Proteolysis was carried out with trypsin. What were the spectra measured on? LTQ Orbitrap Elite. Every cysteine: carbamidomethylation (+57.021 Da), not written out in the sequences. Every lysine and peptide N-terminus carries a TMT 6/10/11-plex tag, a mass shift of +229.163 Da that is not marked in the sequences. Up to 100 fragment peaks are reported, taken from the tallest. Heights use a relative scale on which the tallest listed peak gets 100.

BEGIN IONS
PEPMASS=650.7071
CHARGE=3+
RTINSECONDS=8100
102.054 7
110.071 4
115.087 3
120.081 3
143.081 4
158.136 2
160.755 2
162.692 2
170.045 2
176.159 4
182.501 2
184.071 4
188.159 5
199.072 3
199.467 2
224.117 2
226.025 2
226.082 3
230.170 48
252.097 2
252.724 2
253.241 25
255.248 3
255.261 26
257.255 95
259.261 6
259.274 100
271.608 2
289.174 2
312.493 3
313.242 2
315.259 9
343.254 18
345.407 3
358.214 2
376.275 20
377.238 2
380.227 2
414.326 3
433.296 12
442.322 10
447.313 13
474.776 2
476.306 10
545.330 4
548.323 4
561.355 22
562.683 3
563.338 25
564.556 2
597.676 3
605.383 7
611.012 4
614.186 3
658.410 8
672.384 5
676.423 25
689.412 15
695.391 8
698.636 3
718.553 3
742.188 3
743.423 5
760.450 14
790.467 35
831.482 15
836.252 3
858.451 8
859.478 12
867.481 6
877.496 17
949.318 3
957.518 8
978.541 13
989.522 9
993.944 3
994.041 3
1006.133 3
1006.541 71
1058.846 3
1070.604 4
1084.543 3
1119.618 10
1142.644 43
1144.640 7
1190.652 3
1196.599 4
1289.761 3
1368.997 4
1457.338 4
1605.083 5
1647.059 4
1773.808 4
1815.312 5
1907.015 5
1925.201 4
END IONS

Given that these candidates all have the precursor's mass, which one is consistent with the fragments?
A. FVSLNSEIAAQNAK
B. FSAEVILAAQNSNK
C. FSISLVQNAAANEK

Result: A, FVSLNSEIAAQNAK. The counts of b and y ions that match are 15 for A, 3 for B and 2 for C.

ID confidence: almost certain, 99%
Annotated peaks: 102.05 E immonium; 120.08 F immonium; 230.17 cleaved tag; 376.28 y1; 377.24 b1; 447.31 y2; 476.31 b2; 545.33 b3-H2O; 561.36 y3; 563.34 b3; 658.41 b4-H2O; 672.38 y4-NH3; 676.42 b4; 689.41 y4; 743.42 y5-NH3; 760.45 y5; 790.47 b5; 831.48 y6; 877.50 b6; 978.54 a7; 989.52 b7-NH3; 1006.54 b7; 1119.62 b8; 1142.64 y9-H2O; 1190.65 b9